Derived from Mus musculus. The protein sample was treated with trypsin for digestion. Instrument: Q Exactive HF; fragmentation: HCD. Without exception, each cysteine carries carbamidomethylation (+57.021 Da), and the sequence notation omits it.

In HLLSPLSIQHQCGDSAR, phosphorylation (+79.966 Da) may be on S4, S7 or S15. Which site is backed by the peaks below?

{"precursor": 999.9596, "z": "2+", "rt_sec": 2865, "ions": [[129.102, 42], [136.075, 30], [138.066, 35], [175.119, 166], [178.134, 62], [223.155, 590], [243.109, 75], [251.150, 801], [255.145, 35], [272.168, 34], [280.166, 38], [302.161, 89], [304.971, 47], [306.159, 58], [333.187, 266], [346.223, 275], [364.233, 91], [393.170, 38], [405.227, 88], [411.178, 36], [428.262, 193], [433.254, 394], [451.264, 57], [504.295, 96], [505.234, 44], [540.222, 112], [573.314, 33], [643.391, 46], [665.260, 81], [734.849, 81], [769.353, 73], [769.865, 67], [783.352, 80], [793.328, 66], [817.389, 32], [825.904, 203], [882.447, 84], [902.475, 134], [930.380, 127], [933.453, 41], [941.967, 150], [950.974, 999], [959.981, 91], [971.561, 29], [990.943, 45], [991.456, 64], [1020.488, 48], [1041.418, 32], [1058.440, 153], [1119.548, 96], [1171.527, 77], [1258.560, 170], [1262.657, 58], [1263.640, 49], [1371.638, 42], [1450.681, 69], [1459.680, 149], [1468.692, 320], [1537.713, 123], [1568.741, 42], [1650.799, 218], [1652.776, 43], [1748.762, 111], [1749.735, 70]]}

The assignment to S4 agrees with y13++ at 734.849, y11 at 1258.560 and y13 at 1468.692, while the assignment to S7 does not. The ion evidence from y3 at 333.187, y11 at 1258.560 and y13 at 1468.692 matches a modified S4 and not a modification on S15. The site is S4: HLLS(ph)PLSIQHQCGDSAR.

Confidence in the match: high, 99%
Labelled peaks: 175.119 [y1], 333.187 [y3], 505.234 [y5], 665.260 [y6], 793.328 [y7], 930.380 [y8], 1058.440 [y9], 1171.527 [y10], 1258.560 [y11], 1371.638 [y12], 1468.692 [y13], 734.849 [y13++], 1748.762 [y15], 251.150 [b2], 364.233 [b3], 1041.418 [y9-NH3], 1450.681 [y13-H2O], 1537.713 [y14-H3PO4], 769.353 [y14-H3PO4++], 1650.799 [y15-H3PO4], 825.904 [y15-H3PO4++], 882.447 [y16-H3PO4++], 346.223 [b3-H2O], 433.254 [b4-H3PO4], 643.391 [b6-H3PO4], 971.561 [b9-H3PO4], 223.155 [a2], 950.974 [precursor-H3PO4++], 991.456 [precursor-NH3++]